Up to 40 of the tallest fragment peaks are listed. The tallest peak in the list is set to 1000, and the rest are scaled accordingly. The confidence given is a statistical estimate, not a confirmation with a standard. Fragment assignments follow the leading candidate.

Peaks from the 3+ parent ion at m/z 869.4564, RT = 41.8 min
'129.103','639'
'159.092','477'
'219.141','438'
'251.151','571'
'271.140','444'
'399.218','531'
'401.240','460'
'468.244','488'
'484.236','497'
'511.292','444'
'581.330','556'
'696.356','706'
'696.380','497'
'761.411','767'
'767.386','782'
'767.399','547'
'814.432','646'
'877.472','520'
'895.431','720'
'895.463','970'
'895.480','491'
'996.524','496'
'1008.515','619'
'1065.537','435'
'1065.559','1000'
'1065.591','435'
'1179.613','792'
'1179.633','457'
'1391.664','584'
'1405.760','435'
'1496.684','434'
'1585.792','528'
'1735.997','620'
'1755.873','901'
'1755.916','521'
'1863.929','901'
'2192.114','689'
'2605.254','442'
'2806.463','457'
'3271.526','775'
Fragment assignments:
468.244	y4
581.330	y5
696.356	y6
767.399	y7
895.463	y8
1008.515	y9
1065.559	y10
1179.613	y11
814.432	b7
129.103	y1-18
996.524	b9-18
159.092	immonium W
Rank 1: LKSQDLELSWNLNGLQADLSSFK
Posterior probability: 90%
Not ruled out: none close
Mods: none; Monoisotopic mass: 2605.3388 Da; Matched intensity: 33%; Bond coverage: 9 of 22; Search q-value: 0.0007; Source protein: Low affinity immunoglobulin epsilon Fc receptor (FCER2, P06734); Location: 102-124; Precursor neutral mass: 2605.347 Da

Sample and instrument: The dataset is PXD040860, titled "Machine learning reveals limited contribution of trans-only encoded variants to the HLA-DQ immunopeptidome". The material is from Homo sapiens. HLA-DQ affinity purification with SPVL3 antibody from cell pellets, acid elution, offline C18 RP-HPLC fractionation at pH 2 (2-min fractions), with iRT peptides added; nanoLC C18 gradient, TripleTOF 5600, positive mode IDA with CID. Sample details: run type: fraction series; strain: IHW09013; material: HLA-homozygous B lymphoblastoid cells; medium: RPMI with 15% fetal bovine serum and sodium pyruvate; extract: HLA-DQ-bound peptides (SPVL3 antibody affinity eluate); fraction: RP-HPLC fraction 27. Undigested sample; no protease applied. Measurements were performed with TripleTOF 5600 as the instrument.